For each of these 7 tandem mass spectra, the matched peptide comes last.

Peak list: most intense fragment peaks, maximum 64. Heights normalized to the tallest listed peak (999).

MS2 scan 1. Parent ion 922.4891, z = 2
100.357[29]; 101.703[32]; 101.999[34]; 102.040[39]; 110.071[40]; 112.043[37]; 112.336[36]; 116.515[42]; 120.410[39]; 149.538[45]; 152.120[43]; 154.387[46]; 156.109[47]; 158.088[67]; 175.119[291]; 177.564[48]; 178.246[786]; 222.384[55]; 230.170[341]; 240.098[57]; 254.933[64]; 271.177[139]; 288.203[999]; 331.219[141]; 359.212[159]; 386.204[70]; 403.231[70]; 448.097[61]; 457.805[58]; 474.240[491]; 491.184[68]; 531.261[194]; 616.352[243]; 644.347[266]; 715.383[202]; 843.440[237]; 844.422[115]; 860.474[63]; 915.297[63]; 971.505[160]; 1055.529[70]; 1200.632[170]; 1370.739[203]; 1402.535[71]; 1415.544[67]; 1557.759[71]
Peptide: [TMT6plex]-EDGLAQQQTQLN[Deamidated]LR
Certainty: confident, 99%
Precursor mass error: -0.1 ppm
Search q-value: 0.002
Taxon: Homo sapiens
Labelled peaks: y2 (288.203) | b2 (474.240) | tag ion (230.170) | y1 (175.119) | b4 (644.347) | a4 (616.352) | b6 (843.440) | y12 (1370.739) | b5 (715.383) | b3 (531.261) | y10 (1200.632) | b7 (971.505) | b1 (359.212) | a1 (331.219) | y2-NH3 (271.177) | y3 (403.231) | y3-NH3 (386.204)

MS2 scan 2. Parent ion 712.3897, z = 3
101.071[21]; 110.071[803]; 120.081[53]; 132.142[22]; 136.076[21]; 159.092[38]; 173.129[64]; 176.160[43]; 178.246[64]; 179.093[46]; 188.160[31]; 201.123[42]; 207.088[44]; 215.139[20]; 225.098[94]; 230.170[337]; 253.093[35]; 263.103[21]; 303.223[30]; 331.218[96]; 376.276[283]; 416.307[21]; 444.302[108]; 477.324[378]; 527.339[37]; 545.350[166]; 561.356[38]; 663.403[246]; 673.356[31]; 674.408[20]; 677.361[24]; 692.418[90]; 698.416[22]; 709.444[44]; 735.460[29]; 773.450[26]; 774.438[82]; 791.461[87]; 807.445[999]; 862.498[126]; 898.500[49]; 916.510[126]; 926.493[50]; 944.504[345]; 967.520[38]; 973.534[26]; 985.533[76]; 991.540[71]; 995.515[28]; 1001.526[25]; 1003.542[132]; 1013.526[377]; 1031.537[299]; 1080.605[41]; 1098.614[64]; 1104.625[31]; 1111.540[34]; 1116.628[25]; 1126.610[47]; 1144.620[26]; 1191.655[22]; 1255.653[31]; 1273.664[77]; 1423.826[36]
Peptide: [TMT6plex]-TLTFDHSLEAQWTK[TMT6plex]
Certainty: confident, 99%
Precursor mass error: +0.4 ppm
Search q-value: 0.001
Taxon: Homo sapiens
Labelled peaks: b5 (807.445) | H immonium (110.071) | y2 (477.324) | b7-H2O (1013.526) | b6 (944.504) | tag ion (230.170) | b7 (1031.537) | y1 (376.276) | y3 (663.403) | b3 (545.350) | a7 (1003.542) | a6 (916.510) | y5 (862.498) | b2 (444.302) | b1 (331.218) | HS internal (225.098) | b4 (692.418) | y4 (791.461) | y4-NH3 (774.438) | b9 (1273.664) | y6 (991.540) | SL-CO internal (173.129) | F immonium (120.081) | b6-H2O (926.493) | b8-H2O (1126.610) | HS-H2O internal (207.088) | SL internal (201.123) | W immonium (159.092) | b3-H2O (527.339) | DH internal (253.093) | b9-H2O (1255.653) | y7 (1104.625) | a1 (303.223) | y6-H2O (973.534) | b8 (1144.620) | y4-H2O (773.450) | a8 (1116.628) | y8 (1191.655) | a2 (416.307) | FD internal (263.103) | Q immonium (101.071) | LT internal (215.139) | b4-H2O (674.408)

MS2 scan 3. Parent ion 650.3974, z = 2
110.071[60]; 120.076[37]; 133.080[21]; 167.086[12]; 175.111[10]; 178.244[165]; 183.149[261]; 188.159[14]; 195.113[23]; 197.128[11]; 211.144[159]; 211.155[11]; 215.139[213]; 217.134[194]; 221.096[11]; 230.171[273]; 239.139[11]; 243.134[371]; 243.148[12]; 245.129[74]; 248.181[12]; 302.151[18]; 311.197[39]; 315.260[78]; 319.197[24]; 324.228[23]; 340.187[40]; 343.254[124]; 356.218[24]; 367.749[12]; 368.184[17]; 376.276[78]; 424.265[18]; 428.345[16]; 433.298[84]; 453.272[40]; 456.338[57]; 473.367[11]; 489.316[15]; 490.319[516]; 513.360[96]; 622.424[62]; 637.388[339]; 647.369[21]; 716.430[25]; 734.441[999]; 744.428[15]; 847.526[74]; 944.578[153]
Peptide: IEIPLPFGGK[TMT6plex]
Certainty: confident, 99%
Precursor mass error: +0.1 ppm
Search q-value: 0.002
Taxon: Homo sapiens
Labelled peaks: y5 (734.441) | y3 (490.319) | b2 (243.134) | y4 (637.388) | tag ion (230.171) | IP-CO internal (183.149) | a2 (215.139) | PF-CO internal (217.134) | IP internal (211.144) | y7 (944.578) | y2 (433.298) | y1 (376.276) | y6 (847.526) | PF internal (245.129) | EIP internal (340.187) | b4 (453.272) | b3 (356.218) | IPL internal (324.228) | PFG internal (302.151) | y6(2+) (424.265)

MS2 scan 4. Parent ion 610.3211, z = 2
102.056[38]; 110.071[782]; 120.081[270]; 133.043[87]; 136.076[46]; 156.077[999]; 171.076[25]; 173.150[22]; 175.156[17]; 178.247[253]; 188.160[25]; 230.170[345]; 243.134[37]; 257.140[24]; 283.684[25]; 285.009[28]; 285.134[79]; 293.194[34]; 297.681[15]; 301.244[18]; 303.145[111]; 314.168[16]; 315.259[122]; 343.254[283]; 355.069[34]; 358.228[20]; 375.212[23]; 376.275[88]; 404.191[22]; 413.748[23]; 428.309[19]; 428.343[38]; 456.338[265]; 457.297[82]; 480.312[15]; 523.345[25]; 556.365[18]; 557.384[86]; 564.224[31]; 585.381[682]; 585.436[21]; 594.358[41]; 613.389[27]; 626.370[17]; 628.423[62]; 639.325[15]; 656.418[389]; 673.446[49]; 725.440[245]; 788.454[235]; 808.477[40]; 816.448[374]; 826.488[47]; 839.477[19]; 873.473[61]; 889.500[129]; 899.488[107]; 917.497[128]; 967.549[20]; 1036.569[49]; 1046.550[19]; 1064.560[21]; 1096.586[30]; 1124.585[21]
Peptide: [TMT6plex]-LLEAC[Carbamidomethyl]TFH
Certainty: confident, 99%
Precursor mass error: +0.5 ppm
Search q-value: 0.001
Taxon: Bos taurus
Labelled peaks: y1 (156.077) | H immonium (110.071) | b3 (585.381) | b4 (656.418) | b5 (816.448) | tag ion (230.170) | b1 (343.254) | F immonium (120.081) | b2 (456.338) | a5 (788.454) | a6 (889.500) | b6 (917.497) | a1 (315.259) | y2 (303.145) | b6-H2O (899.488) | C(cam) immonium (133.043) | a3 (557.384) | y2-H2O (285.134) | a4 (628.423) | a7 (1036.569) | E immonium (102.056) | a2 (428.343) | LE internal (243.134) | y4 (564.224) | y3 (404.191) | b7 (1064.560) | b7-H2O (1046.550)

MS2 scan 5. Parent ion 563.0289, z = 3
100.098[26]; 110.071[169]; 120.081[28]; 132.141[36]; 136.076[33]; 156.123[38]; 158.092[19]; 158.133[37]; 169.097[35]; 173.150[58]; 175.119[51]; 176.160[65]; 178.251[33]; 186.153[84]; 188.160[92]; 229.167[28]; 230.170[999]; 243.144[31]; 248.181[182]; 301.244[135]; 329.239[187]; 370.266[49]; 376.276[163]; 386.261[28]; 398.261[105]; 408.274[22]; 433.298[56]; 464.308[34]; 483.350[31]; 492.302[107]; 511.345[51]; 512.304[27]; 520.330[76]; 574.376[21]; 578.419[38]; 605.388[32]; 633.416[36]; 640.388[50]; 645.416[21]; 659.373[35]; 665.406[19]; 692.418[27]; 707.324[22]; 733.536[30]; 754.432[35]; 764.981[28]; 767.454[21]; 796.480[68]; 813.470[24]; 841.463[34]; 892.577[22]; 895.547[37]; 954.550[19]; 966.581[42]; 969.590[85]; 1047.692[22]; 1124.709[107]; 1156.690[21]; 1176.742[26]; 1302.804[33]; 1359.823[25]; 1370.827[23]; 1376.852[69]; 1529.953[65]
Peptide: [TMT6plex]-PALENSLK[TMT6plex]K[TMT6plex]
Certainty: probable, 90%
Precursor mass error: +0.0 ppm
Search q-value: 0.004
Taxon: Homo sapiens
Labelled peaks: tag ion (230.170) | y1 (376.276) | b2 (398.261) | b3 (511.345) | b4 (640.388) | a2 (370.266) | b5 (754.432) | b6 (841.463) | a3 (483.350) | y2 (733.536) | y6 (1176.742) | a6 (813.470) | y5 (1047.692) | y7(2+) (645.416) | b7 (954.550)

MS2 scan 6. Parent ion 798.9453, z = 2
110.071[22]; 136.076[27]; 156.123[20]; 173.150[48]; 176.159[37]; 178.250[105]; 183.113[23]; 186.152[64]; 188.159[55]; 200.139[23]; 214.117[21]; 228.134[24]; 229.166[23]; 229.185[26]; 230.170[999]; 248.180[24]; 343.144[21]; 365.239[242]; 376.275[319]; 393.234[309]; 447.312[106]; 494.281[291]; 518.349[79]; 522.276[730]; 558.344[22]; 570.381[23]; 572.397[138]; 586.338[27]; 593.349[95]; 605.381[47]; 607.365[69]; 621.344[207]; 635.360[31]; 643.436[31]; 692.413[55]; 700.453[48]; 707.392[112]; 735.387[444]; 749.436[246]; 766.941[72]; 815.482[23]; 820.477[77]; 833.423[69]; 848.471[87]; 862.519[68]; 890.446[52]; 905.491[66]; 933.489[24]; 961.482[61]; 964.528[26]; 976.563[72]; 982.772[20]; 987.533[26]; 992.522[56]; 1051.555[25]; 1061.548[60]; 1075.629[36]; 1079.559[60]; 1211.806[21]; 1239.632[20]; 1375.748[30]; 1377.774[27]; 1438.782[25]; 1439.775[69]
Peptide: [TMT6plex]-YEVNIGSSAAK[TMT6plex]
Certainty: probable, 90%
Precursor mass error: -10.3 ppm
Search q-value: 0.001
Taxon: Homo sapiens
Labelled peaks: tag ion (230.170) | b2 (522.276) | b4 (735.387) | y1 (376.275) | b1 (393.234) | a2 (494.281) | y6 (749.436) | a1 (365.239) | b3 (621.344) | a4 (707.392) | y2 (447.312) | a3 (593.349) | b5 (848.471) | y3 (518.349) | a5 (820.477) | y8 (976.563) | y7 (862.519) | b6 (905.491) | b8 (1079.559) | b8-H2O (1061.548) | b7 (992.522) | y5 (692.413) | y4 (605.381) | y9 (1075.629) | Y immonium (136.076) | a7 (964.528) | a8 (1051.555) | NI internal (228.134) | NI-CO internal (200.139) | VN internal (214.117)

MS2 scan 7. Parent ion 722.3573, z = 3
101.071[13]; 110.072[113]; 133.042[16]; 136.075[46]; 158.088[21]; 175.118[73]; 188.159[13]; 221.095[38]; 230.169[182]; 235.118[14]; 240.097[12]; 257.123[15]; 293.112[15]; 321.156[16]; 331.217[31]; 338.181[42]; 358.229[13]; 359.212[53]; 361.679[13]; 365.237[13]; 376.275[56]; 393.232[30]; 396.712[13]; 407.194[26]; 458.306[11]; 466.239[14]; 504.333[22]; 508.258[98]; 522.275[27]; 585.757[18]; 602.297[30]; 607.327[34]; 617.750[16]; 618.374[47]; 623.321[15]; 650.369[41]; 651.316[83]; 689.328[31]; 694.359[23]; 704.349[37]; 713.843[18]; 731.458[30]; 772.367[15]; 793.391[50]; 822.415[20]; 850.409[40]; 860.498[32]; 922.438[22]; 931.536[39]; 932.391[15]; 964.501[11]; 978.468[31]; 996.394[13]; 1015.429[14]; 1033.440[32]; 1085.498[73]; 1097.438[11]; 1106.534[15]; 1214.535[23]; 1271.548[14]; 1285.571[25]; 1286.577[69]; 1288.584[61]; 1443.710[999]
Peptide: [TMT6plex]-QEDSM[Oxidation]C[Carbamidomethyl]THAEINQK[TMT6plex]
Certainty: probable, 90%
Precursor mass error: +9.5 ppm
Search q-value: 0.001
Taxon: Homo sapiens
Labelled peaks: tag ion (230.169) | H immonium (110.072) | y1 (376.275) | y3 (618.374) | y6 (931.536) | y5 (860.498) | b7-CH4SO (1033.440) | b4 (689.328) | y4 (731.458) | b3 (602.297) | y2 (504.333) | C(cam) immonium (133.042) | b8(2+) (617.750) | b5-CH4SO (772.367) | b6-CH4SO (932.391) | Q immonium (101.071) | b6 (996.394) | b1 (358.229) | b7 (1097.438)

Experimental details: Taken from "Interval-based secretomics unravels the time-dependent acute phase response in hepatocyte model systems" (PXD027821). In terms of species, the sample is from Homo sapiens. Cleavage enzyme: trypsin. Instrument | Q Exactive.